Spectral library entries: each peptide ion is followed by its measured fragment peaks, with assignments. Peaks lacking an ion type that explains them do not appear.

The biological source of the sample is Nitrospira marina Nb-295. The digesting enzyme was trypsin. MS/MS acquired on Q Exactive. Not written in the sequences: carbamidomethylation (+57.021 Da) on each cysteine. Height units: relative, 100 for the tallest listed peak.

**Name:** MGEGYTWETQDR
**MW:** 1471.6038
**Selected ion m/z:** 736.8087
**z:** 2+
159.077,6[int GE-CO] 159.091,7[Imm-W] 161.074,6[a2] 175.118,51[y1] 187.071,10[int GE]
189.069,36[b2] 244.091,25[int QD] 304.130,7[int GYT-H2O] 318.111,9[b3] 322.139,6[int GYT]
375.130,9[b4] 519.253,45[y4] 648.293,54[y5] 834.371,92[y6] 935.420,100[y7]
1098.484,31[y8] 1155.503,49[y9] 1341.566,36[y11]
Assignment confidence: almost certain, 99%

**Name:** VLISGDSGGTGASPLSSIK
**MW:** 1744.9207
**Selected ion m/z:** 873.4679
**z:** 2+
173.128,4[int IS-CO] 183.112,8[int IS-H2O] 185.164,57[a2] 199.180,6[int LI-CO] 201.123,15[int IS]
213.159,100[b2] 227.175,5[int LI] 260.086,7[int SGD] 260.196,4[y2] 298.174,4[int SPL]
326.242,13[b3] 347.118,5[int SGDS] 347.228,10[y3] 373.170,14[int ISGD] 395.264,4[b4-H2O]
413.275,7[b4] 434.259,20[y4] 585.318,6[b6] 644.394,51[y6] 701.841,4[y16-H2O^2]
731.426,28[y7] 758.387,4[y17-H2O^2] 802.463,10[y8] 859.485,38[y9] 960.529,18[y10]
1017.552,19[y11] 1074.576,37[y12] 1161.607,33[y13] 1276.635,16[y14] 1315.646,4[y15-H2O]
1333.652,31[y15] 1402.675,10[y16-H2O] 1420.685,65[y16] 1533.775,17[y17]
Assignment confidence: almost certain, 99%

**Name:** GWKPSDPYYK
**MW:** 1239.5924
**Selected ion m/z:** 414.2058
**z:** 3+
159.091,17[Imm-W] 216.112,100[a2] 244.107,37[b2] 282.107,21[int PSD-H2O] 285.648,37[y4^2]
292.162,9[y2-H2O] 300.117,23[int PSD] 310.175,94[y2] 424.183,17[int PYY] 428.212,65[int KPSD]
473.238,64[y3] 570.292,98[y4] 671.316,15[b6] 772.349,7[y6] 869.404,29[y7]
Assignment confidence: almost certain, 98%